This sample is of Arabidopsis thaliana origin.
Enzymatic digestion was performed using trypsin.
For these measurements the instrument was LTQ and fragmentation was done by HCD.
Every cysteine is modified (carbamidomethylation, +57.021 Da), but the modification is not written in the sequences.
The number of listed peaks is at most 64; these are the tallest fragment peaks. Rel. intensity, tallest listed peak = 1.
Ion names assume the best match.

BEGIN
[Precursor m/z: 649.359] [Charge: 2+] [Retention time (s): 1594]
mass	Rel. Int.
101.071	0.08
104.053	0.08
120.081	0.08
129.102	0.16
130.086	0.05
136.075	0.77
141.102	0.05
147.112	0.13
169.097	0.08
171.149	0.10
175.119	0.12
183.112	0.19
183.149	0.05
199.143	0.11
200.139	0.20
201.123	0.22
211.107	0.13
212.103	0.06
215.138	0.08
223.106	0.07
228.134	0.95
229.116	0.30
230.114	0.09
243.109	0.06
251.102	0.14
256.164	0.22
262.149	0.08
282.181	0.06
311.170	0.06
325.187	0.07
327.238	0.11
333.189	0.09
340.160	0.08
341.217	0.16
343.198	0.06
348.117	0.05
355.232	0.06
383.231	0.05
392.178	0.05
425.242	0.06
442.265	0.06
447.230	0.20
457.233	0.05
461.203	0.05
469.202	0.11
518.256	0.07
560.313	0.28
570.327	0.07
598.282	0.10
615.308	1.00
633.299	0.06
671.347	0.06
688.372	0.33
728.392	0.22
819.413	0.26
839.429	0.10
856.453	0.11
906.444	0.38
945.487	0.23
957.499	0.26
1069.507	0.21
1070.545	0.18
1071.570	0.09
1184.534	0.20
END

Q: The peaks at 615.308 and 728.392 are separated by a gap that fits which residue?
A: Delta = 113.084; match: leucine or isoleucine (L/I) (residue mass 113.084).

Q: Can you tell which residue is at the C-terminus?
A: K = lysine.

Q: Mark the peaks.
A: y1 +K = 147.112 | y4 +NQE = 518.256 | y5 +P = 615.308 | y6 +I = 728.392 | y7 +Q = 856.453 | y8 +T = 957.499 | b2 +IN = 228.134 | b3 +L = 341.217 | b4 +T = 442.265 | b5 +Q = 570.327 | y1-H2O = 129.102 | y1-NH3 = 130.086 | y5-NH3 = 598.282 | y7-NH3 = 839.429 | b2-NH3 = 211.107 | b4-NH3 = 425.242 | a2 = 200.139 | internal-IPN = 325.187 | internal-PNQ = 340.160 | internal-LTQ = 343.198 | internal-PNQE = 469.202 | imm Q = 101.071

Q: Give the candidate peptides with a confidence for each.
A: INLTQIPNQEK (prob. 0.99)

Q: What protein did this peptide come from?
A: Probable 1-acyl-sn-glycerol-3-phosphate acyltransferase 5 (LPAT5, Q9LHN4), residues 262 to 272 (shared; other genes: 3).

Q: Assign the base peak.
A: mz=615.308; ion=y5; description=the last 5 residues (PNQEK), charge 1+

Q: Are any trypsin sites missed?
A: None.

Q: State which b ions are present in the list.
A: b2, b3, b4 and b5.